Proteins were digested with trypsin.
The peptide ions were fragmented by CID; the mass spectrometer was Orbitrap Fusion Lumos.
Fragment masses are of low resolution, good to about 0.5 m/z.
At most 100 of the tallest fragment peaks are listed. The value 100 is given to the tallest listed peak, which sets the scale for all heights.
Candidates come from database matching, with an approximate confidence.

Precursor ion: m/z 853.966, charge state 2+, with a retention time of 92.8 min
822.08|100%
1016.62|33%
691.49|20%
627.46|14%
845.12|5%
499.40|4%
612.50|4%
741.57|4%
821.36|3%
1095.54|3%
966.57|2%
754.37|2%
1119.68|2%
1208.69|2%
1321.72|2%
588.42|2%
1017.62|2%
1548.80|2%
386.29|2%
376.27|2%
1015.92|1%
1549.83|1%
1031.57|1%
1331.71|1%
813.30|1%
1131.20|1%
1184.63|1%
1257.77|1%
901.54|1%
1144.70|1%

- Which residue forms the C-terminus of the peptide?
  Lysine, i.e. K.

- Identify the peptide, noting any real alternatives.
  1. (tmt)-GVLIEC(cam)DPAM(ox)K(tmt) | 99%

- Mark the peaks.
  1016.62,b7
691.49,y4
845.12,p-H2O++
499.40,b3
612.50,b4
741.57,b5
966.57,y6
1017.62,b7 isotope
386.29,b2
1331.71,b10
1184.63,b9
901.54,b6

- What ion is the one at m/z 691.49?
  The ion y4 gives the peak at m/z 691.49; it corresponds to the last 4 residues (PAMK), charge 1+.